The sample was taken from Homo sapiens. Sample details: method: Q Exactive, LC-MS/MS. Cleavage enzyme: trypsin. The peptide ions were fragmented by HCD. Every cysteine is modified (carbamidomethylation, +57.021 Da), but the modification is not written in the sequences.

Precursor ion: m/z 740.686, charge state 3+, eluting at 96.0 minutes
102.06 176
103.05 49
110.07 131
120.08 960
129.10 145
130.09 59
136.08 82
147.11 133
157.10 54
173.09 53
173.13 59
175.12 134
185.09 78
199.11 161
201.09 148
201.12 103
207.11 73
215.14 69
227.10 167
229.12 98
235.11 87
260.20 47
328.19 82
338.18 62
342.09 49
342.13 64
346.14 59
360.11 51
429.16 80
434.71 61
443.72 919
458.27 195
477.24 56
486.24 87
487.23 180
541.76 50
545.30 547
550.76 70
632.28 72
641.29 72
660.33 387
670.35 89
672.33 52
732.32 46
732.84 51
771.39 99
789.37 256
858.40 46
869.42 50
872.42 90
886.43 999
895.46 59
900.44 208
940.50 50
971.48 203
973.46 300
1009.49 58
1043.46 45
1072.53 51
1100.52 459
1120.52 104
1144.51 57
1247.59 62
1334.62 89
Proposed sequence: LDDRVATEAEFSPEDSPSVR (confidence 99%)
Modified residues: none
Molecular formula: C93H146N26O37
Cleavages seen: 12 of 19
Neutral mass: 2219.036 Da
Peak assignments:
175.12  y1
458.27  y4
545.30  y5
660.33  y6
789.37  y7
886.43  y8
443.72  y8^2
973.46  y9
487.23  y9^2
1120.52  y10
229.12  b2
670.35  b6
900.44  b8
971.48  b9
486.24  b9^2
1100.52  b10
550.76  b10^2
1247.59  b11
1334.62  b12
434.71  y8-H2O^2
477.24  b9-H2O^2
541.76  b10-H2O^2
201.12  a2
1072.53  a10
157.10  SP-CO internal
173.09  AT internal
185.09  SP internal
199.11  PE-CO internal
201.09  EA internal
207.11  FS-CO internal
227.10  PE internal
235.11  FS internal
342.13  PED internal
429.16  SPED internal
102.06  immonium E
120.08  immonium F